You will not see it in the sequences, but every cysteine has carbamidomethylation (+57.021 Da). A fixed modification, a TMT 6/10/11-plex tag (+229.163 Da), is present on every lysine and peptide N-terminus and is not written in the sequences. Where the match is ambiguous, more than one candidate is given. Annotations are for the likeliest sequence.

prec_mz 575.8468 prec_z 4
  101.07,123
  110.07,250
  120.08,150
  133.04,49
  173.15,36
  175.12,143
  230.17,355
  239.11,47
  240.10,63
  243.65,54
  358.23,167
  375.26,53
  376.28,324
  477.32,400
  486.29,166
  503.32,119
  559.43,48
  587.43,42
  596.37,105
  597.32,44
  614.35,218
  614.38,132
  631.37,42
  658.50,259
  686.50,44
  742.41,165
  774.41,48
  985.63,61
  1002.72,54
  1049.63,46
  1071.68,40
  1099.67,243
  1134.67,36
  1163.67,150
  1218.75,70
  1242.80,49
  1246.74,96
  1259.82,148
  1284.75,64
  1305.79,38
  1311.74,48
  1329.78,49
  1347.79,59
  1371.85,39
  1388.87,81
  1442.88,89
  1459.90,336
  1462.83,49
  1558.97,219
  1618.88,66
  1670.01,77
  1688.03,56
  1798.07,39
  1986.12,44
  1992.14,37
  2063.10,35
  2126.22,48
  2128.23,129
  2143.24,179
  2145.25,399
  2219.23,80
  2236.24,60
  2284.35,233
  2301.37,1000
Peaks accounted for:
y1: 175.12
y4: 1002.72
y6: 1259.82
y7: 1388.87
y8: 1459.90
y9: 1558.97
b1: 358.23
b2: 486.29
b3: 614.35
b4: 742.41
y6-NH3: 1242.80
y7-NH3: 1371.85
y8-NH3: 1442.88
y10-NH3: 1670.01
y11-NH3: 1798.07
b3-NH3: 597.32
imm. Q: 101.07
cleaved tag: 230.17
Peptide call: QQQQVAEQEKLKR
Confidence in the match: 0.99
Modifications: only the fixed ones | Elemental formula: C91[13C]12H177N26[15N]3O29 | Matched intensity: 31% | Cleavages seen: 9 of 12 | From protein: Apoptosis-stimulating of p53 protein 2 (TP53BP2, Q13625) | Location: 166-178 | Order not shown by the fragments: Q8-E9, K10-K12

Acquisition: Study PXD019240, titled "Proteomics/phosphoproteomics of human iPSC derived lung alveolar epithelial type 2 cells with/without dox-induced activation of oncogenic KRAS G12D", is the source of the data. The sample was prepared from Homo sapiens. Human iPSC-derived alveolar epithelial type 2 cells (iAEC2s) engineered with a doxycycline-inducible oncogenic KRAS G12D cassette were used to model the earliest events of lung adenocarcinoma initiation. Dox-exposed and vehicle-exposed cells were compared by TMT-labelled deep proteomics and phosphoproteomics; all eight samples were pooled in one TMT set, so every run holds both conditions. Conditions of this sample: strain: iPSC line with NKX2-1 GFP and SFTPC tdTomato reporters; material: iPSC-derived alveolar epithelial type 2 cells; genotype: doxycycline-inducible KRAS G12D in AAVS1; extract: whole proteome; tmt mix: doxycycline vs vehicle. Cleavage enzyme: trypsin. Acquisition instrument: Q Exactive HF-X. Multiply charged fragments may be listed at their singly charged m/z, since the data were charge-deconvoluted.